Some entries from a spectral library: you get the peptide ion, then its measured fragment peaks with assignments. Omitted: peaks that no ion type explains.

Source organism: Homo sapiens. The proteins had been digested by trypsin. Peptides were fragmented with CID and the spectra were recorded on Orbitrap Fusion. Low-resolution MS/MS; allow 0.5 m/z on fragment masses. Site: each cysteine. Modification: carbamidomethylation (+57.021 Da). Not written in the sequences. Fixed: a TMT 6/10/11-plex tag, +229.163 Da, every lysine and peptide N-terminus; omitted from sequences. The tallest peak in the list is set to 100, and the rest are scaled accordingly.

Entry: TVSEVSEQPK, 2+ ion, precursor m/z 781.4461
303.19	3	a1
331.21	11	b1
376.20	14	y1
402.35	3	a2
412.26	5	b2-H2O
430.27	15	b2
455.23	2	y2-H2O
473.23	100	y2
474.17	5	y2 isotope
517.25	10	b3
583.35	12	y3-H2O
584.35	22	y3-NH3
601.42	15	y3
602.48	3	y3 isotope
628.40	5	b4-H2O
646.37	47	b4
712.34	3	y4-H2O
717.40	5	a5
730.35	10	y4
745.48	39	b5
772.60	39	parent-H2O++
817.50	42	y5
832.41	15	b6
916.51	27	y6
917.54	2	y6 isotope
933.44	4	a7
943.50	14	b7-H2O
961.52	39	b7
962.50	8	b7 isotope
1027.55	2	y7-H2O
1045.62	11	y7
1061.57	7	a8
1089.63	73	b8
1090.65	9	b8 isotope
1132.76	34	y8
1186.72	2	b9
1231.73	19	y9
Est. probability: 0.99

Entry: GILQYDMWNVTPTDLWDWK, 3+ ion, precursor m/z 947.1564
562.35	21	y2
645.54	91	y8++
677.35	38	y3
695.90	86	y9++
725.49	92	b10++
776.01	70	b11++
802.39	27	y11++
863.45	19	y4
919.42	30	b6
980.95	8	b15-NH3++
1050.54	39	b7
1051.49	16	b7 isotope
1091.69	18	y6 or y15-NH3++
1192.61	9	y7
1232.69	39	b18++
1236.57	21	b8
1237.51	12	b8 isotope
1390.73	70	y9
1391.79	42	y9 isotope
1449.76	100	b10
1450.69	22	b10 isotope
Est. probability: 0.99

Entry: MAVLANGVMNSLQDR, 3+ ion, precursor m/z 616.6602
290.19	10	y2
418.22	19	y3
419.27	3	y3 isotope
432.36	14	b2 or y7++
443.88	60	b7++
481.86	5	y8++
484.61	27	b8-H2O++
493.42	100	b8++
510.39	4	y9++
531.29	18	y4 or b3
550.02	9	b9-H2O++
567.31	7	y10++
610.73	23	parent-H2O+++
644.35	15	b4
645.45	3	b4 isotope
650.63	13	b11-H2O++ or y12-H2O++
659.46	31	y12++ or b11++
707.12	31	b12-H2O++
714.31	3	y6-H2O
715.74	34	b12++ or b5
732.60	47	y6
829.40	9	b6
837.53	2	b14++
846.41	20	y7-NH3
847.57	3	y7-NH3 isotope
863.42	70	y7
868.54	4	b7-H2O
886.69	26	b7
962.53	3	y8
985.59	13	b8
986.57	4	b8 isotope
1019.58	3	y9
1116.64	2	b9
Est. probability: 0.99

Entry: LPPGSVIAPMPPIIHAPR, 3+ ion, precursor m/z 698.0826
343.35	14	b1 or y3
390.82	26	b6++
447.32	93	b7++
451.02	100	y8++
480.20	6	y4
482.95	34	b8++
531.49	17	b9++
565.04	76	y10++
600.64	34	y11++
657.06	5	y12++
663.43	20	b5-H2O
681.18	13	b5
778.68	29	y15++
780.25	100	b6
803.47	10	y7
875.91	16	y17++ or b15++
893.47	16	b7
894.54	11	b7 isotope
900.58	52	y8
901.64	29	y8 isotope
964.58	51	b8
965.54	24	b8 isotope
1128.71	70	y10
1129.74	45	y10 isotope
1192.74	12	b10
1193.79	7	b10 isotope
1199.77	4	y11
Est. probability: 0.99